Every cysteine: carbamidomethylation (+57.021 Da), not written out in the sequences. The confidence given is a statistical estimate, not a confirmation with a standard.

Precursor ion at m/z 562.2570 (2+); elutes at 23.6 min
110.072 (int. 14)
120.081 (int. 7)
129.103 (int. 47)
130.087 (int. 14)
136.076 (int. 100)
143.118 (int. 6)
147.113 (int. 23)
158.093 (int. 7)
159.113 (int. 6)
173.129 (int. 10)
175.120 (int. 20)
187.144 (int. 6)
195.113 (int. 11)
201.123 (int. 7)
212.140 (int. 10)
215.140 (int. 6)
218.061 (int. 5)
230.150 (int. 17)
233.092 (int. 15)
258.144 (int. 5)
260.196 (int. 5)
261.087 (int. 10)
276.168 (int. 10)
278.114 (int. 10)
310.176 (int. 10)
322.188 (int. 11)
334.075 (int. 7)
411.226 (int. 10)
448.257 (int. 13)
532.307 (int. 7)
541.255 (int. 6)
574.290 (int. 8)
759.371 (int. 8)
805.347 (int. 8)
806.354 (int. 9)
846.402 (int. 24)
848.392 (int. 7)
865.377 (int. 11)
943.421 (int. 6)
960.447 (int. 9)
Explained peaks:
ion	m/z
y1 +K	147.113
y2 +Y	310.176
y3 +T	411.226
y4 +Y	574.290
y6 +GQ	759.371
y7 +S	846.402
y8 +N	960.447
b2 +YN	278.114
y1-H2O	129.103
y1-NH3	130.087
y8-NH3	943.421
b2-NH3	261.087
imm Y	136.076
Putative IDs:
1. YNSGQYTYK	secure, 99%
Formula: C51H70N12O17 | Calculated mass: 1122.4982 Da | Precursor error: +1.1 ppm | Share of listed intensity explained: 53% | Backbone bonds with an ion: 7 of 8 | Taxon: Tenebrio molitor | Order not fixed by the main ion series: G4-Q5

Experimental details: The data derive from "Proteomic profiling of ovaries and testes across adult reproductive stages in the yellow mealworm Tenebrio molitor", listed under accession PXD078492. The biological material was derived from Tenebrio molitor. Sample details: material: ovary; time: 1 days post-eclosion. The peptides result from digestion with trypsin. Mass spectrometer: Q Exactive HF. Fragmentation method: HCD.